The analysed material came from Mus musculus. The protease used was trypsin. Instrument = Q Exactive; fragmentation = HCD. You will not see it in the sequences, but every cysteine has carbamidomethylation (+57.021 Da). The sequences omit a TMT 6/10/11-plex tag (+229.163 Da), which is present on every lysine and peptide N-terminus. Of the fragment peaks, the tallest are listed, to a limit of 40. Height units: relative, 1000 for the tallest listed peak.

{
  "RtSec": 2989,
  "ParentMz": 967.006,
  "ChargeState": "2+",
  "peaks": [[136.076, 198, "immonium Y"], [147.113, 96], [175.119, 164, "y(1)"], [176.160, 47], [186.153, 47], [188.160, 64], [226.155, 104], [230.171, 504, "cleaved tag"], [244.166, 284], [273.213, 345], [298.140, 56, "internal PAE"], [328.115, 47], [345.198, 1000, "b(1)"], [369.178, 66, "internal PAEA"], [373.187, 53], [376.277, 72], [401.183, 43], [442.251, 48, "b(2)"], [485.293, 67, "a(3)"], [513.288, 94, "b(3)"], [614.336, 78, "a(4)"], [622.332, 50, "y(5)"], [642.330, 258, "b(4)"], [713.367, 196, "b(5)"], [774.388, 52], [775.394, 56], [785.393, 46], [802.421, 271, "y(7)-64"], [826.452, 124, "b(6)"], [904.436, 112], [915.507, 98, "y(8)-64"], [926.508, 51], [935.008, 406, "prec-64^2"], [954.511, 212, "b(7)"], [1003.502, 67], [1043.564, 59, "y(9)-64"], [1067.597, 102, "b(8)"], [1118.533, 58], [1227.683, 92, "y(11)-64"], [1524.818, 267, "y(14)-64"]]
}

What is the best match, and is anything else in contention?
{"DPAEALQLPM[+15.9949]GYVQR": "99%"}

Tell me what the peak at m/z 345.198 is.
m/z 345.198 is due to b(1), that is, the first residue (D), charge 1+.

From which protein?
Phenylalanine--tRNA ligase alpha subunit (Farsa, Q8C0C7), residues 281 to 295.

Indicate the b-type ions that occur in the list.
b1, b2, b3, b4, b5, b6, b7 and b8.

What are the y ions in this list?
y1 and y5.